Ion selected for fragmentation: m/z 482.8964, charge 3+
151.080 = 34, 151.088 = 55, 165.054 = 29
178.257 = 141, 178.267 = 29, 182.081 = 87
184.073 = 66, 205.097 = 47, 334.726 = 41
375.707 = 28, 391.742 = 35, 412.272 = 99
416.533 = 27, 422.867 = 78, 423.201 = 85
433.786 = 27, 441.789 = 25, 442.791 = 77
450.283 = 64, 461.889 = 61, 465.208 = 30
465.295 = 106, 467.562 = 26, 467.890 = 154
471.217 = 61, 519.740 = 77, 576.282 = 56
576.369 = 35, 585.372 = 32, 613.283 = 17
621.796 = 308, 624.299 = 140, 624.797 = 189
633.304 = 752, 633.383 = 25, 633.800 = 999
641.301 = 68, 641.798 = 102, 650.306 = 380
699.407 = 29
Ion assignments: y1 +Y 182.081, y10++ 621.796, y11++ +G 650.306, b2 +FG 205.097, b9++ 519.740, b10++ +L 576.282, b11++ +N 633.304, y10-NH3++ 613.283, y11-H2O++ 641.301, y11-NH3++ 641.798, b11-H2O++ 624.299, b11-NH3++ 624.797, b11++ iso1 633.800
Potential peptides:
1. FGSDRFGRDLNY - highly likely
Theoretical neutral mass: 1445.6688 Da; Precursor mass error: -1.0 ppm; Share of listed intensity explained: 68%; Bond coverage: 5 of 11; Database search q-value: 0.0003; Measured neutral mass: 1445.667 Da

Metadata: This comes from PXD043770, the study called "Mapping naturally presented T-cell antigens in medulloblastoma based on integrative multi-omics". Sampled organism(s): Homo sapiens. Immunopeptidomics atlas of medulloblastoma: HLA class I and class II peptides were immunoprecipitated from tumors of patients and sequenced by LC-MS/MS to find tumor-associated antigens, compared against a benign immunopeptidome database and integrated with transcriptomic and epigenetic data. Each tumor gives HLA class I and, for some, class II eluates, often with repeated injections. The sample: material: brain tumor tissue; clinical group: medulloblastoma; extract: HLA class I immunoprecipitation (W6/32). The peptides were analyzed without enzymatic digestion. Instrument: Orbitrap Fusion Lumos (fragmentation by CID).